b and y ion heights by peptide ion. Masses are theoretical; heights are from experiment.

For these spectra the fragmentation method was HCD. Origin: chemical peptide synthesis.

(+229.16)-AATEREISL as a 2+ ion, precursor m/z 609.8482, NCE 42
132.102 / 328 y1, 219.134 / 757 y2, 301.207 / 671 b1, 372.244 / 685 b2, 379.722 / 871 b5²⁺, 444.243 / 742 b6²⁺, 473.292 / 856 b3, 500.785 / 257 b7²⁺
544.301 / 300 b8²⁺, 602.335 / 999 b4, 617.362 / 400 y5, 746.404 / 114 y6, 847.452 / 171 y7, 887.478 / 43 b6, 918.489 / 371 y8

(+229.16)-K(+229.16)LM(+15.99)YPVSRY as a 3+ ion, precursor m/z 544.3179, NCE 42
182.081 / 143 y1, 294.218 / 514 b1²⁺, 311.171 / 29 y5²⁺, 338.182 / 114 y2, 350.760 / 614 b2²⁺, 424.277 / 371 b3²⁺, 425.214 / 114 y3, 505.809 / 285 b4²⁺
524.283 / 171 y4, 587.428 / 157 b1, 603.870 / 71 b6²⁺, 621.336 / 999 y5, 700.512 / 86 b2, 784.399 / 371 y6

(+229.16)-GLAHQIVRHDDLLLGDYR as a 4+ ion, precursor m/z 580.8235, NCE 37
175.119 / 150 y1, 287.192 / 30 b1, 304.690 / 110 b4²⁺, 338.182 / 999 y2, 368.719 / 220 b5²⁺, 400.276 / 130 b2, 414.586 / 10 b9³⁺, 425.261 / 30 b6²⁺
452.928 / 50 b10³⁺, 453.209 / 20 y3, 471.313 / 460 b3, 474.795 / 20 b7²⁺, 491.270 / 769 b11³⁺, 510.231 / 300 y4, 528.965 / 110 b12³⁺, 552.846 / 70 b8²⁺
566.660 / 20 b13³⁺, 608.372 / 180 b4, 617.327 / 10 y15³⁺, 621.375 / 40 b9²⁺, 623.315 / 410 y5, 678.889 / 70 b10²⁺, 736.399 / 999 y6, 792.944 / 460 b12²⁺
849.483 / 240 y7, 856.958 / 130 y14²⁺, 964.510 / 50 y8, 1079.537 / 20 y9, 1216.596 / 20 y10

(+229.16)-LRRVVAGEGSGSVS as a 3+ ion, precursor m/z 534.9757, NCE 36
106.050 / 178 y1, 205.118 / 83 y2, 555.851 / 83 b8²⁺, 584.362 / 59 b9²⁺, 627.878 / 83 b10²⁺, 656.388 / 476 b11²⁺, 699.904 / 999 b12²⁺, 749.439 / 107 b13²⁺

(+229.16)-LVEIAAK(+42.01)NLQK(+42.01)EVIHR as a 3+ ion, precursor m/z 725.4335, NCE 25
175.119 / 559 y1, 312.178 / 999 y2, 343.254 / 70 b1, 412.243 / 220 y6²⁺, 425.262 / 669 y3, 442.323 / 110 b2, 476.272 / 360 y7²⁺, 498.818 / 589 b7²⁺
524.330 / 360 y4, 532.814 / 809 y8²⁺, 555.840 / 300 b8²⁺, 571.365 / 280 b3, 589.836 / 370 y9²⁺, 612.382 / 869 b9²⁺, 653.373 / 649 y5, 674.888 / 320 y10²⁺
676.411 / 40 b10²⁺, 684.449 / 440 b4, 710.407 / 360 y11²⁺, 745.926 / 90 y12²⁺, 755.486 / 789 b5, 761.464 / 849 b11²⁺, 802.468 / 50 y13²⁺, 823.478 / 779 y6
825.985 / 240 b12²⁺, 826.524 / 819 b6, 866.989 / 60 y14²⁺, 875.519 / 90 b13²⁺, 916.523 / 50 y15²⁺, 951.537 / 749 y7, 996.629 / 410 b7, 1000.591 / 270 b15²⁺
1064.621 / 310 y8, 1110.672 / 260 b8, 1178.664 / 360 y9, 1223.756 / 170 b9, 1351.815 / 130 b10